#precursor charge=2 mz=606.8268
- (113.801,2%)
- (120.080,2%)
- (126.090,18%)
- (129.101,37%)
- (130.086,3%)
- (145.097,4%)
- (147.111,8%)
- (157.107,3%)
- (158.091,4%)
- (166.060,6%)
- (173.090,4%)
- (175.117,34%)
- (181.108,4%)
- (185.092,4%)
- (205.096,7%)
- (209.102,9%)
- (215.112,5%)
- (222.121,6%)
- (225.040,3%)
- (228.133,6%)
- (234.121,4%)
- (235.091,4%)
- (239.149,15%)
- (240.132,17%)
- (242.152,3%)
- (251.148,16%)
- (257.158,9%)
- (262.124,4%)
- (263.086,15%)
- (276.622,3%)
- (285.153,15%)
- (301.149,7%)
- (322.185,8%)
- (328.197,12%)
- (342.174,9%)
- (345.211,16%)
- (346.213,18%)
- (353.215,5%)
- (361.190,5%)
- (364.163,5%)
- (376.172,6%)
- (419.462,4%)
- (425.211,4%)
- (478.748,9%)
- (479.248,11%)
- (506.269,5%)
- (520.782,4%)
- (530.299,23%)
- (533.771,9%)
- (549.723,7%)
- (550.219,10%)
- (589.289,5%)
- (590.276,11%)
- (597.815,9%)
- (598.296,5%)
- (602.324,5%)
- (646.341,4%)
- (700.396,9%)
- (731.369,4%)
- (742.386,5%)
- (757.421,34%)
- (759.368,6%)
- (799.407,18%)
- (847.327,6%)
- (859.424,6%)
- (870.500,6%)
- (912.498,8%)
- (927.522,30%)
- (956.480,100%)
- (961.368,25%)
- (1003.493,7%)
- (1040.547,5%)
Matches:
1. TAQIGHVYPAR [highly likely, 90%]
Precursor mass error: -1.7 ppm
Matched intensity: 15%
Bond coverage: 6 of 10
Protein's organism: Homo sapiens
Observed mass: 1211.639 Da
Residues whose order the peaks leave open: T1-A2, H6-V7, Y8-A10
Ions assigned: 145.097: a_2, 157.107: y_1-H2O, 158.091: y_1-NH3, 173.090: b_2, 175.117: y_1, 301.149: b_3, 506.269: y_4, 520.782: y_9 2+, 597.815: prec-H2O 2+, 742.386: y_6, 799.407: y_7, 912.498: y_8, 1040.547: y_9

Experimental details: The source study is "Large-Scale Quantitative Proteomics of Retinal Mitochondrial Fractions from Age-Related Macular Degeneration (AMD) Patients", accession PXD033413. The sample comes from Homo sapiens. Recorded for this sample: material: retinal pigment epithelium, organelle-enriched fraction; clinical group: early AMD (Minnesota Grading System stage 2). enzyme=trypsin. Note that the instrument was Orbitrap Fusion Lumos.